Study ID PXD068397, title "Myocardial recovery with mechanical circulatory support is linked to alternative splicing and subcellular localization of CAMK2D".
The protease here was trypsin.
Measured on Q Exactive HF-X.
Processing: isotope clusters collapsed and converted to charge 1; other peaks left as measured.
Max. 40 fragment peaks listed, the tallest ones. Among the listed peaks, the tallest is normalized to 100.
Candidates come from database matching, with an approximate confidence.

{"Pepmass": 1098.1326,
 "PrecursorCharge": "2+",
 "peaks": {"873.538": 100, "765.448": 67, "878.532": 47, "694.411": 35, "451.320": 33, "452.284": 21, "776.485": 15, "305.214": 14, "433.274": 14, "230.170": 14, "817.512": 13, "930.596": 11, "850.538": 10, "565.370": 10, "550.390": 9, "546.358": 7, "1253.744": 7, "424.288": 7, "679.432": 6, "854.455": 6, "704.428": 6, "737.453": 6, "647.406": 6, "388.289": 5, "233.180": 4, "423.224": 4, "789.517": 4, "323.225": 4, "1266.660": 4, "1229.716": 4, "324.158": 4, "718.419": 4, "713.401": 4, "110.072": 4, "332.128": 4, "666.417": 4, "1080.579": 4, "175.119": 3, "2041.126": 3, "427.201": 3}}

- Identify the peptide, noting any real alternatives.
  (+304.21)-FLEAIPM(+15.99)SIPPEVK(+304.21), fairly confident, 95%; (+304.21)-FLEAIP(+15.99)MSIPPEVK(+304.21), doubtful, 5%
Positional isomers that this scan does not fully resolve.

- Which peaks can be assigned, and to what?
  y_1 (451.32), y_2 (550.39), y_3 (679.43), y_4 (776.49), y_5 (873.54), b_1 (452.28), b_2 (565.37), b_3 (694.41), b_4 (765.45), b_5 (878.53), y_9-CH4SO (1253.74), a_1 (424.29), a_3 (666.42), a_4 (737.45), a_5 (850.54), internal-PPE (324.16), internal-PM(+15.99)S (332.13), internal-PPEV (423.22), intact tag (305.21)

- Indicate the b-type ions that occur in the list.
  b1, b2, b3, b4 and b5.

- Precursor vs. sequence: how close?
  Since the calculated m/z is 1098.1357, the error works out to -2.8 ppm.

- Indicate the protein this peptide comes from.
  Alpha-1-antitrypsin (SERPINA1, P01009), residues 376 to 389.